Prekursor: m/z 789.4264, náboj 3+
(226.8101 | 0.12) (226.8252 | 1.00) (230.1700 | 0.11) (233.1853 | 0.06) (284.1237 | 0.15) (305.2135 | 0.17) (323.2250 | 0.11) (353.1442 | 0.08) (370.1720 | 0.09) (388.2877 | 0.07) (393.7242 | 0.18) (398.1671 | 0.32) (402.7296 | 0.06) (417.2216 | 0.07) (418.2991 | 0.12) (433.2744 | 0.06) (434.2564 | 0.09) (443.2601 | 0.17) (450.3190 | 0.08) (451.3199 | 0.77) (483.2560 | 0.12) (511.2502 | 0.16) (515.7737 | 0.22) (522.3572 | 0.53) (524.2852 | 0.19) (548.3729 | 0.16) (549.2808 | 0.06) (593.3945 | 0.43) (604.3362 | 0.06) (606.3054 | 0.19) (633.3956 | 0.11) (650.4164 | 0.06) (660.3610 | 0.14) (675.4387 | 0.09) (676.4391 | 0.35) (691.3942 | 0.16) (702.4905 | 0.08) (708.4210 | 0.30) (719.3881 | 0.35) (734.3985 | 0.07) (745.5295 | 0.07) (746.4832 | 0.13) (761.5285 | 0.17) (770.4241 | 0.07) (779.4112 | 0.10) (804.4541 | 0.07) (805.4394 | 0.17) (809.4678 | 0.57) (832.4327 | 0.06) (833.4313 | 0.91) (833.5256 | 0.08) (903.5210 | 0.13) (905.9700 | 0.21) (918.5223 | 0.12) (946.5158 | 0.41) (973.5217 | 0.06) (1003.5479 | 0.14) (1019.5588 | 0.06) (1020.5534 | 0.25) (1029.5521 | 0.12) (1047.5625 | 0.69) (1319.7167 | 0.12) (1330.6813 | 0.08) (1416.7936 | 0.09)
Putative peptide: (tmtpro)-ES(fo)GLNITPADNLTDAAK(tmtpro), probability 0.90
PTMs: a TMTpro tag on the N-terminus, formylation on S2 and a TMTpro tag on K17 | Formula: C89[13C]14H170N22[15N]4O36 | Precursor error: -2.0 ppm | Share of listed intensity explained: 56% | Cleavages seen: 13 of 16 | Species: Bdellovibrio bacteriovorus
Assignments:
(226.8101 | 0.12)[unknown] (226.8252 | 1.00)[unknown] (230.1700 | 0.11)[unknown] (233.1853 | 0.06)[unknown] (284.1237 | 0.15)[int(PAD)] (305.2135 | 0.17)[tag ion] (323.2250 | 0.11)[unknown] (353.1442 | 0.08)[unknown] (370.1720 | 0.09)[unknown] (388.2877 | 0.07)[unknown] (393.7242 | 0.18)[unknown] (398.1671 | 0.32)[int(PADN)] (402.7296 | 0.06)[unknown] (417.2216 | 0.07)[unknown] (418.2991 | 0.12)[unknown] (433.2744 | 0.06)[unknown] (434.2564 | 0.09)[b1] (443.2601 | 0.17)[unknown] (450.3190 | 0.08)[unknown] (451.3199 | 0.77)[y1] (483.2560 | 0.12)[unknown] (511.2502 | 0.16)[int(PADNL)] (515.7737 | 0.22)[unknown] (522.3572 | 0.53)[y2] (524.2852 | 0.19)[unknown] (548.3729 | 0.16)[unknown] (549.2808 | 0.06)[b2] (593.3945 | 0.43)[y3] (604.3362 | 0.06)[unknown] (606.3054 | 0.19)[b3] (633.3956 | 0.11)[unknown] (650.4164 | 0.06)[unknown] (660.3610 | 0.14)[y10^2+] (675.4387 | 0.09)[unknown] (676.4391 | 0.35)[unknown] (691.3942 | 0.16)[y4-NH3] (702.4905 | 0.08)[unknown] (708.4210 | 0.30)[y4] (719.3881 | 0.35)[b4] (734.3985 | 0.07)[unknown] (745.5295 | 0.07)[unknown] (746.4832 | 0.13)[unknown] (761.5285 | 0.17)[unknown] (770.4241 | 0.07)[unknown] (779.4112 | 0.10)[unknown] (804.4541 | 0.07)[unknown] (805.4394 | 0.17)[a5] (809.4678 | 0.57)[y5] (832.4327 | 0.06)[unknown] (833.4313 | 0.91)[b5] (833.5256 | 0.08)[unknown] (903.5210 | 0.13)[unknown] (905.9700 | 0.21)[unknown] (918.5223 | 0.12)[a6] (946.5158 | 0.41)[b6] (973.5217 | 0.06)[unknown] (1003.5479 | 0.14)[unknown] (1019.5588 | 0.06)[unknown] (1020.5534 | 0.25)[unknown] (1029.5521 | 0.12)[b7-H2O] (1047.5625 | 0.69)[b7] (1319.7167 | 0.12)[y10] (1330.6813 | 0.08)[b10] (1416.7936 | 0.09)[unknown]

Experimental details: Protein digestion was performed with trypsin. Instrument of acquisition: Orbitrap Fusion Lumos.